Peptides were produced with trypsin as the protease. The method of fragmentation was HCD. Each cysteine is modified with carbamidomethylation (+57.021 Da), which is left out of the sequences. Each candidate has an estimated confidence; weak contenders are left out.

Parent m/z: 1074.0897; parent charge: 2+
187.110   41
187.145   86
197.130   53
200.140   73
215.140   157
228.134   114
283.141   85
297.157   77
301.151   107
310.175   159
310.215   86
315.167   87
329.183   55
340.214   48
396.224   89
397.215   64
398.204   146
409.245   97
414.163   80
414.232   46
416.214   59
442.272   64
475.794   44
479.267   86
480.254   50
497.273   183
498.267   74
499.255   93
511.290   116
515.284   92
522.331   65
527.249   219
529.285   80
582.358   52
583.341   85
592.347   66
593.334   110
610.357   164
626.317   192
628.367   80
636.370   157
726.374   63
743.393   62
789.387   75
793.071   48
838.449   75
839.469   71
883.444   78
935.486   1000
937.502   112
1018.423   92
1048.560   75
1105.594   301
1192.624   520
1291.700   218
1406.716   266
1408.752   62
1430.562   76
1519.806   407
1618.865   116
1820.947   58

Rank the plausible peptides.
{"ITLNSVLDVSGLPSDNIVYK": "99%"}

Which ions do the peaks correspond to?
int(SV) at 187.110, a2 at 187.145, b2-H2O at 197.130, int(LN-CO) at 200.140, b2 at 215.140, int(LN) at 228.134, int(NSV-H2O) at 283.141, int(LNS-H2O) at 297.157, int(NSV) at 301.151, y2 at 310.175, b3-H2O at 310.215, int(LNS) at 315.167, int(TLN) at 329.183, y3 at 409.245, int(PSDN) at 414.163, int(TLNS) at 416.214, b4 at 442.272, b5-H2O at 511.290, y4 at 522.331, int(PSDNI) at 527.249, b6-H2O at 610.357, int(PSDNIV) at 626.317, b6 at 628.367, y5 at 636.370, y8 at 935.486, y9 at 1048.560, y10 at 1105.594, y11 at 1192.624, y12 at 1291.700, y13 at 1406.716, y14 at 1519.806, y15 at 1618.865, b18-NH3 at 1820.947

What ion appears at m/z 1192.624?
The peak at m/z 1192.624 comes from y11, that is, the last 11 residues (SGLPSDNIVYK), charge 1+.

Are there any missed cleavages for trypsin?
The peptide contains none.